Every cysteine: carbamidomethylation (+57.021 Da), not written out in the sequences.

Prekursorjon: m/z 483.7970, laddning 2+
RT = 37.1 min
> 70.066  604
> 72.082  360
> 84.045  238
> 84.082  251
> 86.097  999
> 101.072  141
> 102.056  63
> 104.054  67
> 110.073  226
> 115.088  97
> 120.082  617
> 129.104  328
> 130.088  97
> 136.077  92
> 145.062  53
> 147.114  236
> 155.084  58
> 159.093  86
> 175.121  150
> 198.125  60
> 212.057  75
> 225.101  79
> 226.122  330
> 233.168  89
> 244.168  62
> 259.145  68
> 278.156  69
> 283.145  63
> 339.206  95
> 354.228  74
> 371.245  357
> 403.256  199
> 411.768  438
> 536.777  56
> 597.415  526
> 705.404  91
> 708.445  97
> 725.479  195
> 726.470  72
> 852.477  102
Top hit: SGPQLLPVR [0.99]
Chemical formula: C43H75N13O12
Precursor mass error: +14.1 ppm
Cleavages seen: 5 of 8
Protein match: NAD kinase 2, mitochondrial (NADK2, Q4G0N4)
Termini: one end was not made by the enzyme
Fragment matches:
> 70.066  604 imm P
> 72.082  360 imm V
> 84.045  238 imm Q-NH3
> 84.082  251 none
> 86.097  999 imm L/I
> 101.072  141 imm Q
> 102.056  63 none
> 104.054  67 none
> 110.073  226 none
> 115.088  97 none
> 120.082  617 none
> 129.104  328 none
> 130.088  97 none
> 136.077  92 none
> 145.062  53 b2
> 147.114  236 none
> 155.084  58 internal GP
> 159.093  86 none
> 175.121  150 y1
> 198.125  60 internal PQ-CO
> 212.057  75 none
> 225.101  79 none
> 226.122  330 internal PQ
> 233.168  89 none
> 244.168  62 none
> 259.145  68 none
> 278.156  69 none
> 283.145  63 internal GPQ
> 339.206  95 internal PQL
> 354.228  74 none
> 371.245  357 y3
> 403.256  199 y7-NH3²⁺
> 411.768  438 y7²⁺
> 536.777  56 none
> 597.415  526 y5
> 705.404  91 none
> 708.445  97 y6-NH3
> 725.479  195 y6
> 726.470  72 none
> 852.477  102 none

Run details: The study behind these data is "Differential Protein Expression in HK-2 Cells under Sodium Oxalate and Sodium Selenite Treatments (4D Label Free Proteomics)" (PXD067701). Sample organism: Homo sapiens. Sample details: strain: HK-2; material: cells. The protease used was trypsin. Instrument: Q Exactive (fragmentation by HCD).